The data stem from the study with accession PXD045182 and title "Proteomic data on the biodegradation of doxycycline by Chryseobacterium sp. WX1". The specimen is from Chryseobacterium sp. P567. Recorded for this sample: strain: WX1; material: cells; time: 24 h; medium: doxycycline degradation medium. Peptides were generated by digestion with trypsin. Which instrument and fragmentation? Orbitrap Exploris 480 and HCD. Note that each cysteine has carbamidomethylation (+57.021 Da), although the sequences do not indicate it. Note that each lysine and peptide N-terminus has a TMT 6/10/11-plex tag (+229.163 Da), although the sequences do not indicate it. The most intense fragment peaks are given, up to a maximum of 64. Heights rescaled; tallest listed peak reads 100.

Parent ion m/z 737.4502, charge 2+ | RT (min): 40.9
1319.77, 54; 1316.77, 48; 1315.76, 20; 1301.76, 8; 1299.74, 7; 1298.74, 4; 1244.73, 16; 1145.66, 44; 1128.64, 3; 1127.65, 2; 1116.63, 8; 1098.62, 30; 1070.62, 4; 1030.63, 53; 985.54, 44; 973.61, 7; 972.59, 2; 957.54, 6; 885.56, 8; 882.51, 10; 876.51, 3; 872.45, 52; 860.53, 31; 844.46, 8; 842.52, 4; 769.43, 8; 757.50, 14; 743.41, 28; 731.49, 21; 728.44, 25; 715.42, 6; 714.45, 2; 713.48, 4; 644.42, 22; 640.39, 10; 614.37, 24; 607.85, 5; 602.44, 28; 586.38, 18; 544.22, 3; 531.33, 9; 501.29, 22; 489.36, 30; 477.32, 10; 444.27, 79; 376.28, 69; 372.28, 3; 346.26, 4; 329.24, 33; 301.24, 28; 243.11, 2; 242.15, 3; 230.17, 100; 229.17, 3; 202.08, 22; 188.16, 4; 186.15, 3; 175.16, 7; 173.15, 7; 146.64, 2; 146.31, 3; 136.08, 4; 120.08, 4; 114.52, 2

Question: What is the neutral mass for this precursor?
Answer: Taking the proton mass 1.00728 off the m/z and then multiplying by 2 gives 1472.886 Da.

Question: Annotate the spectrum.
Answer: 376.28: y1, 489.36: y2, 602.44: y3, 731.49: y4, 860.53: y5, 973.61: y6, 1030.63: y7, 1145.66: y8, 329.24: b1, 444.27: b2, 501.29: b3, 614.37: b4, 743.41: b5, 872.45: b6, 985.54: b7, 1098.62: b8, 713.48: y4-H2O, 842.52: y5-H2O, 1127.65: y8-H2O, 1128.64: y8-NH3, 301.24: a1, 586.38: a4, 715.42: a5, 844.46: a6, 957.54: a7, 1070.62: a8, 728.44: parent-H2O++, 230.17: whole tag

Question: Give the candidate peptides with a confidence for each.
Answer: VDGIEELLK - near certain

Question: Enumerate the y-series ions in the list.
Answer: y1, y2, y3, y4, y5, y6, y7 and y8.

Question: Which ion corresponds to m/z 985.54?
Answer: m/z 985.54 is due to b7, that is, the first 7 residues (VDGIEEL), charge 1+.